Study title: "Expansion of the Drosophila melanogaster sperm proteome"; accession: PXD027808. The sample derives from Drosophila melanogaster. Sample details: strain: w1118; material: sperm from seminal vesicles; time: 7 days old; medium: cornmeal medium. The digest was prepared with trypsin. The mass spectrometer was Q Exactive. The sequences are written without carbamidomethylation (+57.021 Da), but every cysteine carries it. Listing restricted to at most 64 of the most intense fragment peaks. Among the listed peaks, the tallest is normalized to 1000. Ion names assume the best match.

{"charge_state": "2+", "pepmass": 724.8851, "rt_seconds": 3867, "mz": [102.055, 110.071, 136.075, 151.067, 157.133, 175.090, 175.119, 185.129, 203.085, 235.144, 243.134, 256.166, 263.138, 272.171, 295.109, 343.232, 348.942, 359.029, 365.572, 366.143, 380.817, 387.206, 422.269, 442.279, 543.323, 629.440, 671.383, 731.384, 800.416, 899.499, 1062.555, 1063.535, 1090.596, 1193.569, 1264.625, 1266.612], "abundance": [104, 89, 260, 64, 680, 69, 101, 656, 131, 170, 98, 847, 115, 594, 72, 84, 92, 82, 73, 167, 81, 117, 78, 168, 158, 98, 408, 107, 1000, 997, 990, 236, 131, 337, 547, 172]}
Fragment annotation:
- E immonium, 102.055
- Y immonium, 136.075
- a2, 157.133
- internal AM-CO, 175.090
- y1, 175.119
- b2, 185.129
- internal AM, 203.085
- internal YV-CO, 235.144
- b3, 256.166
- internal YV, 263.138
- y2, 272.171
- internal MY, 295.109
- b4, 387.206
- y4, 442.279
- y5, 543.323
- y6, 671.383
- y7, 800.416
- y8, 899.499
- y9, 1062.555
- y11, 1264.625
Ranking:
1. AIAMYVEQTGLPR | confident, 99%
Theoretical neutral mass: 1447.7493 Da
Precursor mass error: +4.4 ppm
Intensity explained: 80%
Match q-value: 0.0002
Observed mass: 1447.756 Da